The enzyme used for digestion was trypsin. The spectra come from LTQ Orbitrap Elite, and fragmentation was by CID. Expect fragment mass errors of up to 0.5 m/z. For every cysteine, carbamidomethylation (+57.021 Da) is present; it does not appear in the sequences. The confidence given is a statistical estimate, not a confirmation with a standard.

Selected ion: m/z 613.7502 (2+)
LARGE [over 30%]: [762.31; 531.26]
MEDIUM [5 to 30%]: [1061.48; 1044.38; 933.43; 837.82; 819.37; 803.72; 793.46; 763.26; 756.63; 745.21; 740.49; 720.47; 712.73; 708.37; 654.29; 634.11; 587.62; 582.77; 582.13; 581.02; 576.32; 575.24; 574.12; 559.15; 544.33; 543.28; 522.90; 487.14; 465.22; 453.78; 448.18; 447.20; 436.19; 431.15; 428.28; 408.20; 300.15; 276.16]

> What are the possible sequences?
YYCFQGNQF
Confidence: almost certain, 99%
Competing matches: none

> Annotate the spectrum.
276.16 [y2-H2O+], 408.20 [y3+], 447.20 [y4-H2O+], 465.22 [y4+], 487.14 [b3+], 575.24 [y5-H2O+], 740.49 [y6+], 745.21 [b5-NH3+], 762.31 [b5+], 763.26 [b5+ isotope], 819.37 [b6+], 933.43 [b7+], 1044.38 [b8-NH3+], 1061.48 [b8+]

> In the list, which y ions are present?
y3, y4 and y6.